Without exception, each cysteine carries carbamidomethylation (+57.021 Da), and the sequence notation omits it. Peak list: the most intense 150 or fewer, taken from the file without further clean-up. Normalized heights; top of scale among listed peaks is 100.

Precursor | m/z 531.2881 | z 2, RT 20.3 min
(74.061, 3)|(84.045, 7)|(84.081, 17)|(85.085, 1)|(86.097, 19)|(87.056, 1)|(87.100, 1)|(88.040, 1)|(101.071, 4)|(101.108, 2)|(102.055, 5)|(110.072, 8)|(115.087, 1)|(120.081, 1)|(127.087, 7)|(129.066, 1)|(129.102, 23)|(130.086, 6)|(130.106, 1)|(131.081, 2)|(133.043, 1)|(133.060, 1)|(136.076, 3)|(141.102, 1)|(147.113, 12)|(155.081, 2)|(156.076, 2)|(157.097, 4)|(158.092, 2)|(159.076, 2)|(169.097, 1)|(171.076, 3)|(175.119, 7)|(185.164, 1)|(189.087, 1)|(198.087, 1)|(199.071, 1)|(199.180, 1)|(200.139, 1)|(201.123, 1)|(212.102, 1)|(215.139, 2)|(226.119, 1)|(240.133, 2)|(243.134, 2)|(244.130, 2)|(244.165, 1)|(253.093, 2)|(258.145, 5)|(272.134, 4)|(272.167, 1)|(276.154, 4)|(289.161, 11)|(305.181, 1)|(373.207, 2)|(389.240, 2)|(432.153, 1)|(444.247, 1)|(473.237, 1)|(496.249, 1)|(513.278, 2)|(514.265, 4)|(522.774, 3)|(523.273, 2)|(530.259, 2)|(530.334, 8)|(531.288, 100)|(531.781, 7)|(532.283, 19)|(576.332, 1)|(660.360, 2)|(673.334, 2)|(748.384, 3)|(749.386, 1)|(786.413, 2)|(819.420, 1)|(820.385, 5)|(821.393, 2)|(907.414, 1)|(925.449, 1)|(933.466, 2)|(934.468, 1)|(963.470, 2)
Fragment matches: 147.113: y1; 276.154: y2; 389.240: y3; 660.360: y6; 820.385: y7; 933.466: y8; 673.334: b6; 786.413: b7; 129.102: y1-H2O; 130.086: y1-NH3; 258.145: y2-H2O; 101.108: a1; 522.774: precursor-NH3++; 531.288: precursor++; 432.153: int(CEAA); 84.045: imm(E-H2O); 84.081: imm(K-NH3); 86.097: imm(L/I); 102.055: imm(E); 133.043: imm(C(cam)); 85.085: imm(K-NH3) 13C; 87.100: imm(L/I) 13C; 130.106: y1-H2O 13C; 523.273: precursor-NH3++ 13C; 821.393: y7 13C; 934.468: y8 13C
Suggested sequence: KLCEAALEK
How sure: 0.50
Could also be: KLCEAAIEK [0.50]
Observed mass: 1060.562 Da

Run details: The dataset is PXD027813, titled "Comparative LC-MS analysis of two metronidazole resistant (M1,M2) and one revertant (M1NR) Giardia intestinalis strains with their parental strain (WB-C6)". Biological source: Giardia lamblia ATCC 50803. Experimental condition: material: trophozoite cells; medium: TYI-S-33; strain: WB-C6; genotype: parental, metronidazole sensitive. The peptides result from digestion with trypsin. Instrument = Q Exactive Plus; fragmentation = HCD.